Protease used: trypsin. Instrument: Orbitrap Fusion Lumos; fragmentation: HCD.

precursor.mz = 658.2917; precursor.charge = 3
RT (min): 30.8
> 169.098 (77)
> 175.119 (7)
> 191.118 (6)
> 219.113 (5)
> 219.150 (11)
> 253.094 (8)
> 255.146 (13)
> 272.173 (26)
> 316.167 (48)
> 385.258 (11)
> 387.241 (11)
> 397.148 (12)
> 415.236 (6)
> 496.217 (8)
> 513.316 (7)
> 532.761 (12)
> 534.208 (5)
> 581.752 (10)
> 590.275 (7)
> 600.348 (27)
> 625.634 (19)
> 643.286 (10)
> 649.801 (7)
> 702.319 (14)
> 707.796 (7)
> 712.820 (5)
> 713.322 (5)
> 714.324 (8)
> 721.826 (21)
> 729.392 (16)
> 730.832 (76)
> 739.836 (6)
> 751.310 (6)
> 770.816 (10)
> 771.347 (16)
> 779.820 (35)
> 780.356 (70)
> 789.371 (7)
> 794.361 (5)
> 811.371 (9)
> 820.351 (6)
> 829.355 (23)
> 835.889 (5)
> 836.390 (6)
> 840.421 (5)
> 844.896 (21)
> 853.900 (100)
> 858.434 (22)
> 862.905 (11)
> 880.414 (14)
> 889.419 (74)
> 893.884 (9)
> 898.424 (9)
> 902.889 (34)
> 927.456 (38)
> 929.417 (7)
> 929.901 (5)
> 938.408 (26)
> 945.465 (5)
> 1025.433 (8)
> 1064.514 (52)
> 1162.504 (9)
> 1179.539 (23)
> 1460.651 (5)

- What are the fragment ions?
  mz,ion
175.119,y1 +R
272.173,y2 +P
385.258,y3 +L
513.316,y4 +Q
600.348,y5 +S
729.392,y6 +E
858.434,y7 +E
1025.433,y8 +S[Phospho]
1162.504,y9 +H
581.752,y9++
707.796,y11++ +HD
751.310,y12++ +S
779.820,y13++ +G
829.355,y14++ +V
902.889,y15++ +F
938.408,y16++ +A
169.098,b2 +PA
316.167,b3 +F
415.236,b4 +V
811.371,b8
255.146,y2-NH3
840.421,y7-H2O
927.456,y8-H3PO4
1064.514,y9-H3PO4
532.761,y9-H3PO4++
1179.539,y10-H3PO4
590.275,y10-H3PO4++
702.319,y12-H3PO4++
1460.651,y13-H3PO4
730.832,y13-H3PO4++
770.816,y13-H2O++
820.351,y14-H2O++
853.900,y15-H3PO4++
893.884,y15-H2O++
889.419,y16-H3PO4++
929.901,y16-NH3++
387.241,a4
625.634,precursor-H3PO4+++
191.118,int(AF-CO)
219.113,int(AF)
253.094,int(HD)
397.148,int(GSHD)

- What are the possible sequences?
  PAFVGSHDHS[Phospho]EESQLPR (very high, 99%)

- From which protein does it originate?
  Dickkopf-related protein 3 (Dkk3, Q9QUN9), residues 286 to 302.

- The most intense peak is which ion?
  m/z 853.900 represents y15-H3PO4++, namely the last 15 residues (FVGSHDHSEESQLPR), charge 2+ after loss of phosphoric acid.

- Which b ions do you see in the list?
  b2, b3, b4 and b8.